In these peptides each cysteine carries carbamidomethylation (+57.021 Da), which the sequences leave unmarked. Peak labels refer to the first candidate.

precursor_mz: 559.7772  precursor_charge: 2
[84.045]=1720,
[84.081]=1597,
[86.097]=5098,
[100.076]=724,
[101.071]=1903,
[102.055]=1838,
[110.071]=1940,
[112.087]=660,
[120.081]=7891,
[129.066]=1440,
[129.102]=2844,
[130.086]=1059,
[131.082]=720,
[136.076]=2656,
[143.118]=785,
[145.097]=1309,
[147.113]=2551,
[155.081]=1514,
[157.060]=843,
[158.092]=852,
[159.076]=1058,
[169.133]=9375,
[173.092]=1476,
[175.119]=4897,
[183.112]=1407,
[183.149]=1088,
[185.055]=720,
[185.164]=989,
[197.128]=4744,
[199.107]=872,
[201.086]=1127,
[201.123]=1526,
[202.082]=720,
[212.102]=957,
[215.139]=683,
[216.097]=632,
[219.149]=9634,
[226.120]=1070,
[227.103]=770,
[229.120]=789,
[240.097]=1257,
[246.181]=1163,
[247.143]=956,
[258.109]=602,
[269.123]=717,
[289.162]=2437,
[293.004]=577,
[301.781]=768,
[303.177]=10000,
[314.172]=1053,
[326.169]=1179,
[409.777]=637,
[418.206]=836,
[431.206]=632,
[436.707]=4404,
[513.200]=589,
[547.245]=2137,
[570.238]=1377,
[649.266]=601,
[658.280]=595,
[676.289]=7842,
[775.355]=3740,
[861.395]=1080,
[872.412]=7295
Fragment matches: 175.119 -> y1+ +R, 303.177 -> y2+ +Q, 418.206 -> y3+ +D, 547.245 -> y4+ +E, 676.289 -> y5+ +E, 775.355 -> y6+ +V, 872.412 -> y7+ +P, 436.707 -> y7++, 247.143 -> b2+ +FV, 158.092 -> y1-NH3+, 658.280 -> y5-H2O+, 219.149 -> a2+, 169.133 -> int(VP-CO), 197.128 -> int(VP), 201.123 -> int(VE-CO), 229.120 -> int(VE), 326.169 -> int(PVE), 570.238 -> int(PVEED), 84.045 -> Imm-E-H2O, 101.071 -> Imm-Q, 102.055 -> Imm-E, 112.087 -> Imm-R-NH3, 120.081 -> Imm-F
Possible peptides:
1. FVPVEEDQR | 0.99
Modified residues: none
Precursor neutral mass: 1117.540 Da

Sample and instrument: Organisms in this study: Bos taurus and Mus musculus. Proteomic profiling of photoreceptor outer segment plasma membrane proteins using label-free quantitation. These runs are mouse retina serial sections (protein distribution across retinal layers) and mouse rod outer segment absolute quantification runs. Sample conditions: material: retina serial section; section number: 2. The proteins were cleaved with trypsin. The mass spectrometer used was Q Exactive HF, with HCD as the fragmentation method.